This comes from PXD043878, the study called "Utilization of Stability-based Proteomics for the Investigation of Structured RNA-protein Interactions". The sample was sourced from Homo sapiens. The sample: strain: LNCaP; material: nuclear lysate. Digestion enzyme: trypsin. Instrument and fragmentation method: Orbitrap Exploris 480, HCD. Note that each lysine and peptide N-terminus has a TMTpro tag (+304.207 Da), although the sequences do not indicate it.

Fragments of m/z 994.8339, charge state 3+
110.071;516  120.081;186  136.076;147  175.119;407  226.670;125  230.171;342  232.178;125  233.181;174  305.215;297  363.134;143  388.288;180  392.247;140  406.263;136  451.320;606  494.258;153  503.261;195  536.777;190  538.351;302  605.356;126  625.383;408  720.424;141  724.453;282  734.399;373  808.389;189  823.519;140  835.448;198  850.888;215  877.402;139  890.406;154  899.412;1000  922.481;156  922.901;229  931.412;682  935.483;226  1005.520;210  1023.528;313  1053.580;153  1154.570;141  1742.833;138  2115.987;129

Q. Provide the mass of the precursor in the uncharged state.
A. 2981.480 Da. Working: subtract the proton mass 1.00728 from the m/z, then multiply by 3.

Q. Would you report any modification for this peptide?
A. Yes. The peptide carries the following: oxidation on M10.

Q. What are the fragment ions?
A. y1 451.320; y2 538.351; y3 625.383; y4 724.453; y5 823.519; y7 1053.580; b1 406.263; b3 605.356; b4 734.399; b5 835.448; b6 922.481; b7 1023.528; b8 1154.570; b7-18 1005.520; int TM(+15.99)N 363.134; cleaved tag 305.215

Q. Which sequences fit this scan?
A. TAQETSTMTM(+15.99)NVSQVDDVVSSK
Certainty: probable
Runners-up: none found

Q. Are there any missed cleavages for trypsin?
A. None.

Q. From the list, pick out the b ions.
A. b1, b3, b4, b5, b6, b7 and b8.

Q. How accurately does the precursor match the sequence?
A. The calculated value is m/z 994.8346, and the resulting error is -0.7 ppm.

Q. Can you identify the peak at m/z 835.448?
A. The peak at m/z 835.448 is b5: the first 5 residues (TAQET), charge 1+.